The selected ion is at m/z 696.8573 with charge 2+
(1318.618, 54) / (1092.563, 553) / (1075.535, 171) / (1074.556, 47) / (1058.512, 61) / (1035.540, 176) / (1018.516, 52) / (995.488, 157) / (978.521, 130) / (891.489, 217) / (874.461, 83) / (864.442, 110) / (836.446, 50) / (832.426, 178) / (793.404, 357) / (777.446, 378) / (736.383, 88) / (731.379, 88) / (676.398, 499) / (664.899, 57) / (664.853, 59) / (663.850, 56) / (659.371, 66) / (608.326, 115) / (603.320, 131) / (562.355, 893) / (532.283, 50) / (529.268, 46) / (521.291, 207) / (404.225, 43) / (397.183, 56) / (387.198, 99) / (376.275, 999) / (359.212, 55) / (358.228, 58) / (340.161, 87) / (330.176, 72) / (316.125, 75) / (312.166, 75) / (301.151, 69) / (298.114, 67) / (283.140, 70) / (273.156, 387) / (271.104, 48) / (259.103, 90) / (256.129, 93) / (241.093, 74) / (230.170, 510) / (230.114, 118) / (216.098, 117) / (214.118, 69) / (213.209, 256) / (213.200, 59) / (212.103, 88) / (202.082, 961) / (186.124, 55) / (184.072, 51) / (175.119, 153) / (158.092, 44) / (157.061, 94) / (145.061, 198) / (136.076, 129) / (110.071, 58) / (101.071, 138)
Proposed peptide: SGGVGGSNTNWK(tmt) (high, 99%)
Formula: C56[13C]4H94N17[15N]O20; Calculated monoisotopic mass: 1391.6996 Da; Explained intensity: 66%; Bonds covered: 10 of 11; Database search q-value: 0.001; From protein: Replication protein A 70 kDa DNA-binding subunit (RPA1, P27694); Position in protein: 432-443; Precursor neutral mass: 1391.700 Da; Residues the ladder does not order: S1-G2
Interpreted peaks:
145.061  b2+
184.072  b3-H2O+
202.082  b3+
214.118  internal GGV
216.098  internal NT
230.170  cleaved tag
241.093  internal GSN-H2O
259.103  internal GSN
273.156  a4+
283.140  b4-H2O+
301.151  b4+
316.125  internal GGSN
340.161  b5-H2O+
376.275  y1+
397.183  b6-H2O+
562.355  y2+
659.371  y3-NH3+
676.398  y3+
777.446  y4+
874.461  y5-NH3+
891.489  y5+
978.521  y6+
1018.516  y7-NH3+
1035.540  y7+
1074.556  y8-H2O+
1075.535  y8-NH3+
1092.563  y8+

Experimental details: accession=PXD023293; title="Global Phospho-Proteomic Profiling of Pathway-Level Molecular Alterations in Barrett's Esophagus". Species: Homo sapiens. Conditions of this sample: material: esophageal biopsy; multiplexed: Barrett's esophagus, paired adjacent normal and non-Barrett's control biopsies. Protease used: trypsin. The mass spectrometer used for acquisition was Q Exactive HF-X. Fragment peaks have been charge-reduced to 1+ wherever their charge could be determined.